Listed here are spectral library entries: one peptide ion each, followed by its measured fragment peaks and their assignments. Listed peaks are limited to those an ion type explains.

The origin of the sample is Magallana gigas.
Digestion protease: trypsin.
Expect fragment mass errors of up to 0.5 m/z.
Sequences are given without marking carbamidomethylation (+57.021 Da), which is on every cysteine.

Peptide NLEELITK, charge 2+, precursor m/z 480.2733
813.43:2 b7
733.38:30 y6 isotope
732.40:100 y6
714.38:4 y6-H2O
713.41:2 b6 isotope
712.43:3 b6
604.32:8 y5 isotope
603.34:17 y5
599.31:3 b5
586.29:3 y5-NH3
474.35:3 y4
471.55:40 precursor-H2O++
423.42:7 y7++
361.30:5 y3
357.24:5 b3
248.19:5 y2
228.11:26 b2
211.08:3 b2-NH3
200.10:29 a2
How sure: 99%

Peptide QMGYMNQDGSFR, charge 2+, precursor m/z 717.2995
1175.59:2 y10 isotope
1174.53:4 y10
955.43:4 y8 isotope
954.43:10 y8
837.33:1 b7-NH3 isotope
836.33:3 b7-NH3
824.46:5 y7 isotope
823.45:11 y7
806.43:2 y7-NH3
708.50:100 precursor-H2O++
594.27:4 b5-NH3
587.88:3 y10++
582.33:2 y5 isotope
581.26:5 y5
466.30:5 y4
464.28:1 b4-NH3 isotope
463.21:9 b4-NH3
How sure: 99%